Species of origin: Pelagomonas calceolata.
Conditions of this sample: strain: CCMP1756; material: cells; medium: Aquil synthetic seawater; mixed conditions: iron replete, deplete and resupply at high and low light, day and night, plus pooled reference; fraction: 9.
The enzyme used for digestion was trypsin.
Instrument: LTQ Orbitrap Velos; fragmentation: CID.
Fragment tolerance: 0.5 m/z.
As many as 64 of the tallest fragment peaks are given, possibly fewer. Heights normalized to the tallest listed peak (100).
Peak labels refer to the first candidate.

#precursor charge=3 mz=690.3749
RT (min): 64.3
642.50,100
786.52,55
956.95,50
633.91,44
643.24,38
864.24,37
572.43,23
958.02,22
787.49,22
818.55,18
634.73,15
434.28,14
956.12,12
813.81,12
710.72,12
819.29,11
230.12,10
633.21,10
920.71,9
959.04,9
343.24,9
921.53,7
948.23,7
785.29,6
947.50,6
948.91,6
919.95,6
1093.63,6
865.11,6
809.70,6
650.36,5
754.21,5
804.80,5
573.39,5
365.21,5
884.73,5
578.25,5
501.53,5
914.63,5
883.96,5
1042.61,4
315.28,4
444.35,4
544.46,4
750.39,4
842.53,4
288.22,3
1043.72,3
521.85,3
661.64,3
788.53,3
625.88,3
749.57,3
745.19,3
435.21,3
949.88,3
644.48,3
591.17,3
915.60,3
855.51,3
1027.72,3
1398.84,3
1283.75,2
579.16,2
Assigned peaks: 343.24: y3+, 444.35: y4+, 572.43: y5+, 1283.75: y10+, 642.50: y10++, 785.29: y12++, 884.73: y14++, 786.52: b7+, 749.57: b12++, 813.81: b13++, 864.24: b14++, 948.23: b16++, 573.39: y5+ iso1, 787.49: b7+ iso1
Top candidate: SDVQAREGK[TMT6plex]AEPQTPAR
Conf.: 30%